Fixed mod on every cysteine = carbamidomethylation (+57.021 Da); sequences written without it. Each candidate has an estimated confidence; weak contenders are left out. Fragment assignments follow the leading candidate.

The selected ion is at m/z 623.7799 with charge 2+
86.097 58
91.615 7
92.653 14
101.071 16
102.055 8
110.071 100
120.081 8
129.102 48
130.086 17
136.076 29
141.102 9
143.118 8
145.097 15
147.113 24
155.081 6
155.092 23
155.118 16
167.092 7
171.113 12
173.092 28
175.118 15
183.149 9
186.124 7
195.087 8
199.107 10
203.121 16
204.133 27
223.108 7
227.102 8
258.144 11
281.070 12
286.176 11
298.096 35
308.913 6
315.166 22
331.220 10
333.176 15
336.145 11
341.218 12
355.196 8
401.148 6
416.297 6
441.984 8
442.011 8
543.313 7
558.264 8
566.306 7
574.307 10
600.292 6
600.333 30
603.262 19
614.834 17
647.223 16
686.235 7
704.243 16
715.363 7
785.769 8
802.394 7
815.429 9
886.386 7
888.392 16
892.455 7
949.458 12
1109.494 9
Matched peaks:
y1+ +K: 147.113
y2+ +G: 204.133
y3+ +E: 333.176
y5+ +PI: 543.313
y6+ +G: 600.333
y7+ +N(+0.98): 715.363
y8+ +S: 802.394
y9+ +F: 949.458
y10+ +C: 1109.494
b2+ +HC: 298.096
b5+ +FSN(+0.98): 647.223
b6+ +G: 704.243
b7++ +P: 401.148
y1-H2O+: 129.102
y1-NH3+: 130.086
y2-H2O+: 186.124
y3-H2O+: 315.166
b6-H2O+: 686.235
GP internal: 155.081
immonium L/I: 86.097
immonium E: 102.055
immonium H: 110.071
immonium F: 120.081
Assignment: HCFSN(+0.98)GPIEGK 99%
Molecular formula: C53H79N15O18S | Error: +0.3 ppm | Share of listed intensity explained: 51% | Backbone bonds with an ion: 10 of 10 | Protein: Cytosolic phospholipase A2 gamma-like (LOC115595921, A0A671V3E2) | Protein positions: 183-193 | Species: Sparus aurata | Observed mass: 1245.545 Da | Residues the ladder does not order: none

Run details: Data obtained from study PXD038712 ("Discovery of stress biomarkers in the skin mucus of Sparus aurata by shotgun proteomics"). The sample analysed here came from Sparus aurata. Sample details: material: skin mucus; treatment: hypoxia. Protease: trypsin. Mass spectrometer: Q Exactive.